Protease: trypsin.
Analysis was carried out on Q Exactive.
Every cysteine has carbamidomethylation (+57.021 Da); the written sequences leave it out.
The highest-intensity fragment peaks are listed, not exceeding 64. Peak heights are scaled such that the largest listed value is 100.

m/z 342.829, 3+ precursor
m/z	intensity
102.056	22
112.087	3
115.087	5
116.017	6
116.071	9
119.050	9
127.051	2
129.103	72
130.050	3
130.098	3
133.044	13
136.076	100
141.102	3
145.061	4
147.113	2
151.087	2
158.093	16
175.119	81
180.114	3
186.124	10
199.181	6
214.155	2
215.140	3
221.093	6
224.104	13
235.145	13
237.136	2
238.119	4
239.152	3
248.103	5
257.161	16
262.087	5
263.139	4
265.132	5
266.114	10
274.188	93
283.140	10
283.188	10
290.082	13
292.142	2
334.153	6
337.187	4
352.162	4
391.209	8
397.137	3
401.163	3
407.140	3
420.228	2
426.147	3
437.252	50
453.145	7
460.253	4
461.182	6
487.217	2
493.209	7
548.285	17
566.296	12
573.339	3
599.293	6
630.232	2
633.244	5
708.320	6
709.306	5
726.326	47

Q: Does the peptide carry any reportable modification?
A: None.

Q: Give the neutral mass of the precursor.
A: The calculation (m/z − 1.00728) × 3 returns 1025.465 Da.

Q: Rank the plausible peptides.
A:
- DGKCEYVR [0.99]

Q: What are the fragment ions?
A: 102.056 E immonium; 112.087 R-NH3 immonium; 133.044 C(cam) immonium; 136.076 Y immonium; 145.061 a2; 158.093 y1-NH3; 175.119 y1; 186.124 internal GK; 235.145 internal YV-CO; 257.161 y2-NH3; 262.087 internal CE-CO; 263.139 internal YV; 274.188 y2; 283.140 b3-H2O; 290.082 internal CE; 420.228 y3-NH3; 437.252 y3; 453.145 internal CEY; 461.182 b4; 548.285 y4-H2O; 566.296 y4; 708.320 y5-H2O; 709.306 y5-NH3; 726.326 y5

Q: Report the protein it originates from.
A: Uncharacterized protein (HMPREF9195_01286, A0AA87NUP3, Treponema medium), residues 96 to 103.

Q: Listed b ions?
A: b4.

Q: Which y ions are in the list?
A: y1, y2, y3, y4 and y5.

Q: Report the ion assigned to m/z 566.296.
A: Assignment for m/z 566.296: y4, i.e. the last 4 residues (EYVR), charge 1+.